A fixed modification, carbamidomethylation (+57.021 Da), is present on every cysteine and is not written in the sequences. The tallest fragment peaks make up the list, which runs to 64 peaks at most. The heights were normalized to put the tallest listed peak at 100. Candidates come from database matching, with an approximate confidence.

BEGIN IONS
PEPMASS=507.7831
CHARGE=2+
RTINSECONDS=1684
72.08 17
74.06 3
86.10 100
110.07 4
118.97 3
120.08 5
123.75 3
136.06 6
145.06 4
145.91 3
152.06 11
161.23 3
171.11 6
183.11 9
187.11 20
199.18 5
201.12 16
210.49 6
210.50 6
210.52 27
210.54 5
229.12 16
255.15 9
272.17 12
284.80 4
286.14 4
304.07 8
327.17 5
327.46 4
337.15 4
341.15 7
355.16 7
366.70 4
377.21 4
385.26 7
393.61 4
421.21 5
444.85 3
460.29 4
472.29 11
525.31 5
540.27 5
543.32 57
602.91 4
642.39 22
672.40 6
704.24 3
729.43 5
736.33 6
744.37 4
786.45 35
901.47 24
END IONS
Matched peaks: 86.10: immonium L/I, 543.32: y5, 786.45: y8, 901.47: y9, 642.39: y6, 187.11: internal SV, 72.08: immonium V, 201.12: a2, 229.12: b2, 272.17: y2, 255.15: y2-NH3, 385.26: y3, 355.16: b4-H2O, 525.31: y5-H2O, 729.43: y7, 286.14: b3, 145.06: internal GS, 74.06: immonium T
Proposed peptides: {"IDGSVGTLPR": 0.99}
PTMs: none
Matched intensity: 65%
Bonds covered: 7 of 9
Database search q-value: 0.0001
Protein's organism: Toxoplasma gondii
Observed mass: 1013.552 Da

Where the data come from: Organism of origin: Toxoplasma gondii. Protease for the digest: trypsin. The spectra were recorded on Q Exactive HF.